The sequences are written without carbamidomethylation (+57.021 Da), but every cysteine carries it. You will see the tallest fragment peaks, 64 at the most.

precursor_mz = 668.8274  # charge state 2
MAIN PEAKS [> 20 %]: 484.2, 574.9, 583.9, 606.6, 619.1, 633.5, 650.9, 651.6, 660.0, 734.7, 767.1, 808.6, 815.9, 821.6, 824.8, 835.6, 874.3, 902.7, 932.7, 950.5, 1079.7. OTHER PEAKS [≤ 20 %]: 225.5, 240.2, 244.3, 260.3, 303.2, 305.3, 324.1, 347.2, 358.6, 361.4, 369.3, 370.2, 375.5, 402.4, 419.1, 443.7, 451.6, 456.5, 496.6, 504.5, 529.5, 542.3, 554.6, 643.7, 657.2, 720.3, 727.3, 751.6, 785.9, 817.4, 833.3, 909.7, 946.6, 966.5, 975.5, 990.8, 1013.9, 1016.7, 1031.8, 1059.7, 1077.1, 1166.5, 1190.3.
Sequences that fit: {"GLSEDTTEE(+14.02)TLK": "85%", "something else": "15%"}
Modified residues: methylation on E9 | Elemental formula: C55H93N13O25 | Precursor error: -0.2 ppm | Share of listed intensity explained: 25% | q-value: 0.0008 | Protein match: Nucleolin (NCL, P19338) | Position in protein: 578-589 | Taxon: Homo sapiens | Precursor neutral mass: 1335.640 Da | Order taken from the database: G1-L2, L11-K12
Annotated peaks: 260.3 (y2 +LK), 361.4 (y3 +T), 504.5 (y4 +E(+14.02)), 633.5 (y5 +E), 835.6 (y7 +TT), 950.5 (y8 +D), 1079.7 (y9 +E), 1166.5 (y10 +S), 583.9 (y10++), 240.2 (b3-H2O), 369.3 (b4-H2O), 660.0 (precursor-H2O++)

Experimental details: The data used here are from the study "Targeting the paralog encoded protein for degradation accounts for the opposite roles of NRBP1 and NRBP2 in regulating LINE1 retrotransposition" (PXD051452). Organism of origin: Homo sapiens. Sample conditions: strain: MCF-7; material: cells; extract: immunoprecipitate, in-gel trypsin digest. Digestion enzyme: trypsin. Fragment m/z values are accurate only to about 0.5.